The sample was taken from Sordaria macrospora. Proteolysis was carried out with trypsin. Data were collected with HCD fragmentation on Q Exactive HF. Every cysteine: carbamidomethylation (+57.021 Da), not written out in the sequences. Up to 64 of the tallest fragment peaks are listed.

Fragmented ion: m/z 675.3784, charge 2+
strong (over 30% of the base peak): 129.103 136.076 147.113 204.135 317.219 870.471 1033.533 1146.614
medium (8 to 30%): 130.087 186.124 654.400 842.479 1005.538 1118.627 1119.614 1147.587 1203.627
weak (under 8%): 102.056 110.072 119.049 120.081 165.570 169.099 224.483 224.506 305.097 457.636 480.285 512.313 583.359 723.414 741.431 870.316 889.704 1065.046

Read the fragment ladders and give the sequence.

Neutral mass 1348.742 Da (precursor m/z 675.3784, 2+).

y series (read from the C-terminus; start 19.018, water plus a proton):
y1 147.113: +128.095 = K
y2 204.135: +57.022 = G
y3 317.219: +113.084 = L/I
y4 480.285: +163.066 = Y
Whole peptide (MH+) minus the last y ion: 869.46 = residues not identified by this step

b ions read from the N-terminal end; the starting point is a proton (1.007):
b? 512.313: +511.306 = residues not identified by this step
b? 583.359: +71.046 = A
b? 654.400: +71.041 = A
b? 741.431: +87.031 = S
b? 870.471: +129.040 = E
b? 1033.533: +163.062 = Y
b? 1146.614: +113.081 = L/I
b? 1203.627: +57.013 = G
Whole peptide (MH+, less water) minus the last b ion: 128.11 = K

Sequence with mass gaps: <gap 511.306>AASEYLGK. I and L are not distinguished.

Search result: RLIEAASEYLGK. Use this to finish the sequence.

511.306: RLIE, 511.312 by calculation
Its calculated mass is 1348.735 Da, and the precursor gives 1348.742.

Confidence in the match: 99%
Fragment assignments: imm. E 102.06, y1-H2O 129.10, y1-NH3 130.09, imm. Y 136.08, y1 147.11, y2-H2O 186.12, y2 204.14, y3 317.22, y4 480.29, b4 512.31, b5 583.36, b6 654.40, b7-H2O 723.41, b7 741.43, a8 842.48, b8 870.47, a9 1005.54, b9 1033.53, a10 1118.63, b10 1146.61, b11 1203.63